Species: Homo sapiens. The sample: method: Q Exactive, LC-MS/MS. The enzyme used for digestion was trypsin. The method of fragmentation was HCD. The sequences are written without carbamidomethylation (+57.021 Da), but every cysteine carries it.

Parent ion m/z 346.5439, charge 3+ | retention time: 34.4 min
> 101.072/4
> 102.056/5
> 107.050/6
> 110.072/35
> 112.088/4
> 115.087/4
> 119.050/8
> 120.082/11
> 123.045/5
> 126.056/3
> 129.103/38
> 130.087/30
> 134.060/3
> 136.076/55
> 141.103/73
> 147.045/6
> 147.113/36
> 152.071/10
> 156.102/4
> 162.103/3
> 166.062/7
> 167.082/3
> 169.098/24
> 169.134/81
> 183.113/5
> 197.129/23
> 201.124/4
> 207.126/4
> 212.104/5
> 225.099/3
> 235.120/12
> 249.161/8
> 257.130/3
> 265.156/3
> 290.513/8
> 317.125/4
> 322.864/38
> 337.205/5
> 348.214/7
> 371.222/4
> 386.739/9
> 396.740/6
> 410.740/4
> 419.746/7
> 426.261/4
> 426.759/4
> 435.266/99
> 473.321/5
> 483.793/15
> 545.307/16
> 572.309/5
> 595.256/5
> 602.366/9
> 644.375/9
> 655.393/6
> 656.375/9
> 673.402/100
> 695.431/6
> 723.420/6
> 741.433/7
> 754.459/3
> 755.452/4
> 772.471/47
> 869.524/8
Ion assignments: y(1) (147.113), y(4) (473.321), y(5) (602.366), y(6) (673.402), y(6)(2+) (337.205), y(7) (772.471), y(7)(2+) (386.739), y(8) (869.524), y(8)(2+) (435.266), y(8)(3+) (290.513), y(9)(2+) (483.793), y(9)(3+) (322.864), b(2) (169.098), y(1)-18 (129.103), y(1)-17 (130.087), y(6)-18 (655.393), y(6)-17 (656.375), y(7)-18 (754.459), y(7)-17 (755.452), y(8)-18(2+) (426.261), a(2) (141.103), internal PV-28 (169.134), internal PV (197.129), immonium E (102.056), immonium R-17 (112.088), y(8)-18(2+) iso1 (426.759)
Peptide candidates:
1. APPVAERGLK (0.99)
Modified residues: none
Formula: C46H80N14O13
Monoisotopic mass: 1036.6029 Da
Explained intensity: 70%
Bonds covered: 7 of 9
Protein: Syntaxin-binding protein 3 (STXBP3, O00186)
Neutral mass: 1036.610 Da
Residues the ladder does not order: R7-L9